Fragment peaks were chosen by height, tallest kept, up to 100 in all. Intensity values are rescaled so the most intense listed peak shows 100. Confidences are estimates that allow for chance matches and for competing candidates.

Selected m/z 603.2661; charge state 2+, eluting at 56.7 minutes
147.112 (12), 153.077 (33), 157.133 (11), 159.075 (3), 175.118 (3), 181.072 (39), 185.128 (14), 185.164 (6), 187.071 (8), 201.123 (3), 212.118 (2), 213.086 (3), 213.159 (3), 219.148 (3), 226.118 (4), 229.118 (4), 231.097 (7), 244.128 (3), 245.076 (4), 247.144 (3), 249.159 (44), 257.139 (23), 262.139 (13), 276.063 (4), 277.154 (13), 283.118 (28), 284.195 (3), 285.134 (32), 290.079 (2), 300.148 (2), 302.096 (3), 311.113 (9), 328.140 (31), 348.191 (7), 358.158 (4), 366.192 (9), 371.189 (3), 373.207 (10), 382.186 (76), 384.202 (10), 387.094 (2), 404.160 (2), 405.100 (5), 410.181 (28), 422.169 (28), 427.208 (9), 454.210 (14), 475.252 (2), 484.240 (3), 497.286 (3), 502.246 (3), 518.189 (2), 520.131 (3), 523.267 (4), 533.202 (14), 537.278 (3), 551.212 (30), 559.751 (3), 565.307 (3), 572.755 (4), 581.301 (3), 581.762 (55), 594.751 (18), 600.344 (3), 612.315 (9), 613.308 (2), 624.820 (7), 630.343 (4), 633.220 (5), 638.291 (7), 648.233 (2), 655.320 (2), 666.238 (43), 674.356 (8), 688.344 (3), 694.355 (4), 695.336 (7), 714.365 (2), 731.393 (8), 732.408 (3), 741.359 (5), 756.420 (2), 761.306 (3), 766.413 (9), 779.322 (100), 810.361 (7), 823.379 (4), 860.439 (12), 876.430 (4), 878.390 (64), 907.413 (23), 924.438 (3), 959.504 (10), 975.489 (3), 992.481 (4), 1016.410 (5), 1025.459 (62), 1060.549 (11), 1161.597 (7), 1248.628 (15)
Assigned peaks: y1 +K 147.112 | y2 +D 262.139 | y3 +C(cam) 422.169 | y4 +E 551.212 | y5 +D 666.238 | y6 +L 779.322 | y7 +V 878.390 | y8 +F 1025.459 | b1 +(carb)-H 181.072 | b2 +F 328.140 | b3 +V 427.208 | b5 +LD 655.320 | y2-H2O 244.128 | y3-H2O 404.160 | y4-H2O 533.202 | y5-H2O 648.233 | y6-H2O 761.306 | a1 153.077 | a2 300.148 | parent-NH3(2+) 594.751 | internal-VL-CO 185.164 | internal-LD-CO 201.123 | internal-VL 213.159 | internal-FV-CO 219.148 | internal-LD 229.118 | internal-DE 245.076 | internal-FV 247.144 | internal-C(cam)D 276.063 | internal-EC(cam) 290.079 | internal-LDE 358.158 | internal-FVLD 475.252 | internal-LDEC(cam) 518.189 | internal-DEC(cam)D 520.131
Peptide: (carb)-HFVLDEC(cam)DK - confident, 99%
Calculated monoisotopic mass: 1204.5183 Da; Mass error: -0.5 ppm; Matched intensity: 46%; Source protein: ATP-dependent RNA helicase DDX39A (DDX39A, O00148); Species: Homo sapiens; Observed mass: 1204.518 Da; Order taken from the database: none

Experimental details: Sample: Homo sapiens. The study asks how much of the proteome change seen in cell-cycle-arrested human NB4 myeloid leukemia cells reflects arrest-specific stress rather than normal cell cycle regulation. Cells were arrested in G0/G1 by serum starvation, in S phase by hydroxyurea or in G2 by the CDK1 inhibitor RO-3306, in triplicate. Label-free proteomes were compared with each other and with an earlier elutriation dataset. The sample: strain: NB4; material: cells; medium: RPMI-1640; method: label-free nanoLC-MS/MS, Q Exactive, Top10 HCD. Digestion: trypsin. Ion dissociation was performed by HCD.